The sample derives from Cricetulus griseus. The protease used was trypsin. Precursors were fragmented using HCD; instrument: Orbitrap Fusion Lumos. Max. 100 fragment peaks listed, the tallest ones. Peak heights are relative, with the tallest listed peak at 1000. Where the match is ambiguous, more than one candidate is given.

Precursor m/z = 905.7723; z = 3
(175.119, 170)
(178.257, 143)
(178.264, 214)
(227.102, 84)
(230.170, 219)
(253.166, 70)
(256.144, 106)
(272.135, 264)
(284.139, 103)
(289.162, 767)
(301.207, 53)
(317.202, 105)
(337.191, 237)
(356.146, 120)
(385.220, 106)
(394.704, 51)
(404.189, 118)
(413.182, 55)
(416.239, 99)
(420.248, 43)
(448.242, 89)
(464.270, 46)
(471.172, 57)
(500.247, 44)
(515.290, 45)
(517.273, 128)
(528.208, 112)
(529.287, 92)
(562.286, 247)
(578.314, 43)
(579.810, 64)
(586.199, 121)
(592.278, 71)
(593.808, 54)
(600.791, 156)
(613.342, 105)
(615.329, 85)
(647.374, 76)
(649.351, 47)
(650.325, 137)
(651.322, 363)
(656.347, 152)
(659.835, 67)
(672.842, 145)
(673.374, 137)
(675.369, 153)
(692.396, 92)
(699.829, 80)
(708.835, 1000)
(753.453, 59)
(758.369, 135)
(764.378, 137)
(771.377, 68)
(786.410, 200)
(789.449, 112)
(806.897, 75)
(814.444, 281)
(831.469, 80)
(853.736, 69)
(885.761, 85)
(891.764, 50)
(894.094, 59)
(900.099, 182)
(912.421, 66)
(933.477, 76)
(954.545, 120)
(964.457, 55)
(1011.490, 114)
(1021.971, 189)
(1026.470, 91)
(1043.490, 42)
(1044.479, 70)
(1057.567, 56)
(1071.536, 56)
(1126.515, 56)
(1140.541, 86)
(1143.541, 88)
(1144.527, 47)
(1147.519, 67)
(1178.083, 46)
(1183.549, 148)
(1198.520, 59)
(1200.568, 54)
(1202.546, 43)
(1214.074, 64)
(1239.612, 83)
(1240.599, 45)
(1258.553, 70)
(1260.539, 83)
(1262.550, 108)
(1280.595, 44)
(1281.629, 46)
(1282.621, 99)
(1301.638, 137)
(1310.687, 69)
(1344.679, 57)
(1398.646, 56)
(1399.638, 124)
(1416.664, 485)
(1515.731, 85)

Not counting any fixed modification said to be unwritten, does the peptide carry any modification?
Yes, it bears a TMT 6/10/11-plex tag on the N-terminus.

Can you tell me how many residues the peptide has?
It contains 20 residues.

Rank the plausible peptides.
[+229.1629]-SMNLRPEEDDVPWEDLRDNR
Certainty: very high

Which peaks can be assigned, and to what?
y1 = 175.119 | internal-PE = 227.102 | whole tag = 230.170 | internal-PW-28 = 256.144 | y2-17 = 272.135 | internal-PW = 284.139 | y2 = 289.162 | b1 = 317.202 | y5^2 = 337.191 | internal-PEE = 356.146 | internal-DLR = 385.220 | y6^2 = 394.704 | y3 = 404.189 | internal-PWE = 413.182 | b5^2 = 416.239 | a2 = 420.248 | b2 = 448.242 | internal-PEED = 471.172 | internal-DLRD = 500.247 | internal-PWED = 528.208 | b7^2 = 529.287 | b3 = 562.286 | internal-PEEDD = 586.199 | y9-17^2 = 592.278 | b8^2 = 593.808 | y9^2 = 600.791 | a4 = 647.374 | y10^2 = 650.325 | b9^2 = 651.322 | y5-17 = 656.347 | y5 = 673.374 | b4 = 675.369 | b10-18^2 = 699.829 | b10^2 = 708.835 | b11^2 = 758.369 | y6-17 = 771.377 | b12^2 = 806.897 | b5-17 = 814.444 | b5 = 831.469 | p-17^3 = 900.099 | b14^2 = 964.457 | b15^2 = 1021.971 | b7 = 1057.567 | y9-17 = 1183.549 | y9 = 1200.568 | b18^2 = 1214.074 | y10-18 = 1281.629 | y10-17 = 1282.621 | b9 = 1301.638 | b10-18 = 1398.646 | b10-17 = 1399.638 | b10 = 1416.664 | b11 = 1515.731
Probable second peptide in the scan: [+229.1629]-AYNADFDGDEMNAHFPQSELGR [z=3] - b2 = 464.270 | b3 = 578.314 | b4 = 649.351 | b5 = 764.378 | y7 = 786.410 | y8 = 933.477 | b7 = 1026.470 | b9 = 1198.520